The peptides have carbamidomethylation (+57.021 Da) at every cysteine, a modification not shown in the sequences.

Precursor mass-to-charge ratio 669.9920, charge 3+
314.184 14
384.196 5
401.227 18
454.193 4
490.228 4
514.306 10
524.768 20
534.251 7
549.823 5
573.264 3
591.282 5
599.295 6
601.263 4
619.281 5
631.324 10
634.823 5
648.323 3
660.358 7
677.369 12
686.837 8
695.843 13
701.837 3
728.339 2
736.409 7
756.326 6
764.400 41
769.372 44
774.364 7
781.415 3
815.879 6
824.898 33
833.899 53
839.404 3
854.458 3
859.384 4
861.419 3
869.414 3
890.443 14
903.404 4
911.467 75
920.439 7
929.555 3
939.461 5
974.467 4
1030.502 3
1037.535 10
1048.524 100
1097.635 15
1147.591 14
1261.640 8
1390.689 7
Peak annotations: {"y4": 514.306, "y5 +Y": 677.369, "y6 +S": 764.400, "y7 +F": 911.467, "y8 +H": 1048.524, "y8^2": 524.768, "y9 +V": 1147.591, "y10 +N": 1261.640, "y10^2": 631.324, "y11 +E": 1390.689, "y11^2": 695.843, "y12^2 +F": 769.372, "y13^2 +E": 833.899, "y14^2 +I": 890.443, "y3-NH3": 384.196, "y8-H2O": 1030.502, "y11-H2O^2": 686.837, "y13-H2O^2": 824.898, "b5-NH3": 454.193, "b6-NH3": 601.263}
Rank 1: GGNIEFENVHFSYLPER (confident, 99%)
Mods: none
Molecular formula: C91H130N24O28
Calculated mass: 2006.9486 Da
Precursor error: +2.8 ppm
Matched intensity: 73%
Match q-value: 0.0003
Neutral mass: 2006.954 Da
Order not shown by the fragments: G1-N3, L14-R17

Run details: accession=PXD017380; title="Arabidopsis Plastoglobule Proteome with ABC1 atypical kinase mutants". This sample is of Arabidopsis thaliana origin. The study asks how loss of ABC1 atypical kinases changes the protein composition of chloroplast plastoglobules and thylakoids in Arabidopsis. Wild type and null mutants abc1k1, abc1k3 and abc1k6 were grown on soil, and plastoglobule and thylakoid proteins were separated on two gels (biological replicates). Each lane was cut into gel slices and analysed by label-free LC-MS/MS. Experimental condition: strain: Col-0; time: 2.5 weeks growth; medium: soil, 16 hour photoperiod. The sample was digested using trypsin. Source instrument: Q Exactive.